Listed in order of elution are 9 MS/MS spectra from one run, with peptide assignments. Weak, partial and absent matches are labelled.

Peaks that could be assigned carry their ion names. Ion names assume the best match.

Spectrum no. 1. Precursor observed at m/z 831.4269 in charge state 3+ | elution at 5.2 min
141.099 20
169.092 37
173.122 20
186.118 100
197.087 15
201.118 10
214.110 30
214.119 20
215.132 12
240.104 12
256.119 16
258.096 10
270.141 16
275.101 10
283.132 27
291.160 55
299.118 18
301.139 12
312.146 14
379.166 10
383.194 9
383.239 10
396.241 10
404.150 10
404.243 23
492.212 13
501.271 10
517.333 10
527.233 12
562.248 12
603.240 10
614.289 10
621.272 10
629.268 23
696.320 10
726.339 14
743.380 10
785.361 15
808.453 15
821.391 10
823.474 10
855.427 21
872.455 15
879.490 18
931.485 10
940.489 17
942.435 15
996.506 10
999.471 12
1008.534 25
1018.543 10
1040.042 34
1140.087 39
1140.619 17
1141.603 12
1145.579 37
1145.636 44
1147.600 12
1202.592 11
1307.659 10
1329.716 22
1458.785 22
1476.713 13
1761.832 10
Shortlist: unassigned

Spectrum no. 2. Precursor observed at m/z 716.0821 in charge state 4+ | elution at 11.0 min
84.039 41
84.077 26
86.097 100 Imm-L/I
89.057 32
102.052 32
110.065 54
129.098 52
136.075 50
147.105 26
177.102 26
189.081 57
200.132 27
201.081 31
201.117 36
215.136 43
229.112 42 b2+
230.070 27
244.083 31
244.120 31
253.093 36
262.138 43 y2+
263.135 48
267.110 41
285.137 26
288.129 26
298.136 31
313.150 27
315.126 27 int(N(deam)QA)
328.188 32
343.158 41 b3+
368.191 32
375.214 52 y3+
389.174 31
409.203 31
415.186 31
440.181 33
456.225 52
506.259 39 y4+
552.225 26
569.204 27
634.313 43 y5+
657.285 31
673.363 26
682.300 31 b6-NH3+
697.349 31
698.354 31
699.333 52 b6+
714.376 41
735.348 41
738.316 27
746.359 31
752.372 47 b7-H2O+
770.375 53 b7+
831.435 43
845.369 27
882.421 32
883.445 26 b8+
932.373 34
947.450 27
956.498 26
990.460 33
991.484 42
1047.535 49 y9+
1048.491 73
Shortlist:
#1 IDNLN(deam)QALSEAEAC(cam)HFGNLEQMIDK, unlikely, 35%
#2 IDNLNQALSEAEAC(cam)HFGN(deam)LEQMIDK, unlikely, 25%
#3 IDNLNQ(deam)ALSEAEAC(cam)HFGNLEQMIDK, unlikely, 20%
#4 something unlisted, unlikely, 20%
The fragments leave the site open.

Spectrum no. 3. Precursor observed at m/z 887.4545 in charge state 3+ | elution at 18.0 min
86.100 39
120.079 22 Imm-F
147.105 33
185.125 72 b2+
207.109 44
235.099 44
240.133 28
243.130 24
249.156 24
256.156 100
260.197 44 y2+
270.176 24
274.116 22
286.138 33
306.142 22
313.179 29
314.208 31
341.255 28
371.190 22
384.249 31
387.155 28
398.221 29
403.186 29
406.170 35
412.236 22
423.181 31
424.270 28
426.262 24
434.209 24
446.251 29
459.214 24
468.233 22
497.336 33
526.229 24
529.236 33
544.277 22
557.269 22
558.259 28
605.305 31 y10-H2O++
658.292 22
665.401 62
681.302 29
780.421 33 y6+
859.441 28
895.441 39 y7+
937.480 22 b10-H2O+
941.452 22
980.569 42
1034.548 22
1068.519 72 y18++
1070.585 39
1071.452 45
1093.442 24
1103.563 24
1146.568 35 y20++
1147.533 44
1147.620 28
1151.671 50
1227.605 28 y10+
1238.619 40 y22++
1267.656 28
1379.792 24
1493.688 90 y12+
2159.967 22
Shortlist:
#1 LAALGVVDSEIVHEFNAN(deam)DLEYLK, probable, 85%
#2 something unlisted, unlikely, 15%
Chemical formula: C120H186N28O40 | Precursor mass error: +1.3 ppm | Share of listed intensity explained: 25% | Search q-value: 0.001

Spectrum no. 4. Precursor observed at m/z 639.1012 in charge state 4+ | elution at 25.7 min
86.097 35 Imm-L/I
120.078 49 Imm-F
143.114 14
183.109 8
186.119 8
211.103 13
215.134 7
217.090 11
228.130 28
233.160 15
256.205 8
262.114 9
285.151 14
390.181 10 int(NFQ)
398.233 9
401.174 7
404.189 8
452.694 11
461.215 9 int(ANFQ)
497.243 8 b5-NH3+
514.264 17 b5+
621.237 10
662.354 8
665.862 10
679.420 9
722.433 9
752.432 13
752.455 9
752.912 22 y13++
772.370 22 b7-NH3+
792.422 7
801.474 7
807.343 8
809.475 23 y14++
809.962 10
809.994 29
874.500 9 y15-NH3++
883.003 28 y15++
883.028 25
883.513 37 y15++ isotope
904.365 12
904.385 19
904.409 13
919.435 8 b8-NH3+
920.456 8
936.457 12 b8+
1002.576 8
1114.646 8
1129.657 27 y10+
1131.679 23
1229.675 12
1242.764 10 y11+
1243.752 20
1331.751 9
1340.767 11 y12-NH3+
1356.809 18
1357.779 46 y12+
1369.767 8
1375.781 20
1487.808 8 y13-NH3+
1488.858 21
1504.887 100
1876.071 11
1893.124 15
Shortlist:
#1 INTANFQFLFN(deam)LGLRMNLARAK, possible, 60%
#2 INTANFQFLFNLGLRMN(deam)LARAK, unlikely, 15%
#3 something unlisted, unlikely, 25%
The fragments leave the site open.

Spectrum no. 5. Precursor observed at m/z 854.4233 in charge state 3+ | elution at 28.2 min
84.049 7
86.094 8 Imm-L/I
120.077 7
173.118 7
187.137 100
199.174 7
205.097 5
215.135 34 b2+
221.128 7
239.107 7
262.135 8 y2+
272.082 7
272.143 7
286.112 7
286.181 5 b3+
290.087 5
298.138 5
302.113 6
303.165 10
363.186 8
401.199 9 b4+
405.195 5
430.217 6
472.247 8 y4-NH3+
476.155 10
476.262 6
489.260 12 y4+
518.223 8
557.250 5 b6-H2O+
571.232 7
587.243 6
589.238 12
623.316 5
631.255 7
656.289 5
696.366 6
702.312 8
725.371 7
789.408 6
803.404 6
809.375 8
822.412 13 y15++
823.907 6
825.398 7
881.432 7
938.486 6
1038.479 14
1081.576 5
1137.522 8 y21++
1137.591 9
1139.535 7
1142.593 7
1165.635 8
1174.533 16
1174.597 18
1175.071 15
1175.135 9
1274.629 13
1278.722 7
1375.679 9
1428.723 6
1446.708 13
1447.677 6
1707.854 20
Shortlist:
#1 TLADSSDILNIATHVSETAMNLDK via the M+2 peak, possible, 55%
#2 TLADSSDILN(deam)IATHVSETAMNLDK via the M+1 peak, unlikely, 5%
#3 something unlisted, possible, 40%
The extra dalton could be deamidation or an isotope peak.

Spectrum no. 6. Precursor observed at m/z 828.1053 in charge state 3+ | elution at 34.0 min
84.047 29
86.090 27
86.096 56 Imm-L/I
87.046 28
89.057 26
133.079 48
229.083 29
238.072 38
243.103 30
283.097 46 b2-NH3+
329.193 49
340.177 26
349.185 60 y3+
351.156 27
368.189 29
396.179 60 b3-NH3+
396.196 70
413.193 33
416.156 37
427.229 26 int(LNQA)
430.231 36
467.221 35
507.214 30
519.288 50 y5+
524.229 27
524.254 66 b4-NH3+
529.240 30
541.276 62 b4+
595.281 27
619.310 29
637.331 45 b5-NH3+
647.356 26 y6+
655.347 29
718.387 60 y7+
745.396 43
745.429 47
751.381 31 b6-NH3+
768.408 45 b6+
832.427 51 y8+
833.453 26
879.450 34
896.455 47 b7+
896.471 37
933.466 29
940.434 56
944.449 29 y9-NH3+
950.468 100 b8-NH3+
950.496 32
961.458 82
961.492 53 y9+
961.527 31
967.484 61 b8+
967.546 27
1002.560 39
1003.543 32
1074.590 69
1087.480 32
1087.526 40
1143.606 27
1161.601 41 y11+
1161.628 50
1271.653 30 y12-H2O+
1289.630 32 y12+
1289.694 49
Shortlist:
#1 (cam)-QNIQLNQALIQSLENAQGLMAK, possible, 50%
#2 something unlisted, possible, 50%

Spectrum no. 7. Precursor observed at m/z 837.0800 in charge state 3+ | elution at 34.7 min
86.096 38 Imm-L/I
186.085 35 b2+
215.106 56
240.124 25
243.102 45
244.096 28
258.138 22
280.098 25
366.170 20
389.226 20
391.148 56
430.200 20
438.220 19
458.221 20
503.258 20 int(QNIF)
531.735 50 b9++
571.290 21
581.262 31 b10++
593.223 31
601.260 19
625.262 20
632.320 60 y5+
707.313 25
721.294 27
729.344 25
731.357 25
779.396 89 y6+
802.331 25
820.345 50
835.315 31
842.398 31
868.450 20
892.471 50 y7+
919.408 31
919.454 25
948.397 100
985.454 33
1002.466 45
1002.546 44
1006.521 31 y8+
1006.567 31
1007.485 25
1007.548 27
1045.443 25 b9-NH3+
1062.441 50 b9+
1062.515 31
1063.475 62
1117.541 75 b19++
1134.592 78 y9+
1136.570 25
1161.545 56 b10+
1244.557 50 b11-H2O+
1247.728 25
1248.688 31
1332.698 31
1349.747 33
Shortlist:
#1 NAPH(cam)NEDLNVTLQNIFNEIEK, unlikely, 25%
#2 NAPHNE(cam)DLNVTLQNIFNEIEK, unlikely, 5%
#3 NAPHNED(cam)LNVTLQNIFNEIEK, unlikely, 5%
#4 something unlisted, likely, 65%
The fragments leave the site open.

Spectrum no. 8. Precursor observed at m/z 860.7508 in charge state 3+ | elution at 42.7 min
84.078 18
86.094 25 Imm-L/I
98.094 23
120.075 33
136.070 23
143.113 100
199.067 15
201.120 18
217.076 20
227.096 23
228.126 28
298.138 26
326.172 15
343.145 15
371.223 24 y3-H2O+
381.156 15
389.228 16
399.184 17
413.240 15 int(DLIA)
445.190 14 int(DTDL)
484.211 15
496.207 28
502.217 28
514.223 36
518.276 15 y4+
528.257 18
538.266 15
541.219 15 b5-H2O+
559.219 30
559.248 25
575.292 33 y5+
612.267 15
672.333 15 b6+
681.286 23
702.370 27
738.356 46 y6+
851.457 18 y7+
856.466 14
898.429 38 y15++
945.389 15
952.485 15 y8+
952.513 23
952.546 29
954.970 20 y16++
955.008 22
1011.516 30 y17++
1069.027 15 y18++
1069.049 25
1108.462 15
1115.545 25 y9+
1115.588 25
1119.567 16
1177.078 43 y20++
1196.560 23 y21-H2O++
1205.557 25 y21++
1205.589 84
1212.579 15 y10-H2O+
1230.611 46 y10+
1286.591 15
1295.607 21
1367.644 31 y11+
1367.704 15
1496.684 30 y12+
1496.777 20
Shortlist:
#1 (cam)-LGDTDLIAEVEHDYTIYGEELK, possible, 60%
#2 LGD(cam)TDLIAEVEHDYTIYGEELK, unlikely, 10%
#3 something unlisted, unlikely, 30%
The fragments leave the site open.

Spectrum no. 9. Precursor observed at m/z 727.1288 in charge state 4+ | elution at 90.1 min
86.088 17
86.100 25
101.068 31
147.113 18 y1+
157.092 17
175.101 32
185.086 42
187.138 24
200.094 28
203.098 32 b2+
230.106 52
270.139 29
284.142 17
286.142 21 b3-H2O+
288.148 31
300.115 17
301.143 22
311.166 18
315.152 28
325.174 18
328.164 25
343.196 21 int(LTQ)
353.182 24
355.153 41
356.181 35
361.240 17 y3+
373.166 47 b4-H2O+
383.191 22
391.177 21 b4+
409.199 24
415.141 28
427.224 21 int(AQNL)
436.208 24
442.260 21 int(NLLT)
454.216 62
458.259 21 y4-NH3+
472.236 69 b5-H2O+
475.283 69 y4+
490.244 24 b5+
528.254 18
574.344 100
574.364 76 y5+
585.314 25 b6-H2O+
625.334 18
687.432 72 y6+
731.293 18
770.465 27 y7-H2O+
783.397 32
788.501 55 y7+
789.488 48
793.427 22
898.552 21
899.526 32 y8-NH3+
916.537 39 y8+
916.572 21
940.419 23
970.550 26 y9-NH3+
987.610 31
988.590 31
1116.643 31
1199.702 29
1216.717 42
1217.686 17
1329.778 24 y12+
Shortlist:
#1 TTTSVIDTTNDAQNLLTQAQTIVNTLK via the M+1 peak, possible, 50%
#2 TTTSVIDTTN(deam)GAHNLLNYAQTIVNTLK via the M+1 peak, unlikely, 25%
#3 TTTSVIDTTNGAHN(deam)LLNYAQTIVNTLK via the M+1 peak, unlikely, 5%
#4 something unlisted, unlikely, 20%

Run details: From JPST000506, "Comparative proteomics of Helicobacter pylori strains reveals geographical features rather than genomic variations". The sample: organism: Helicobacter pylori. Proteins were proteolysed with trypsin.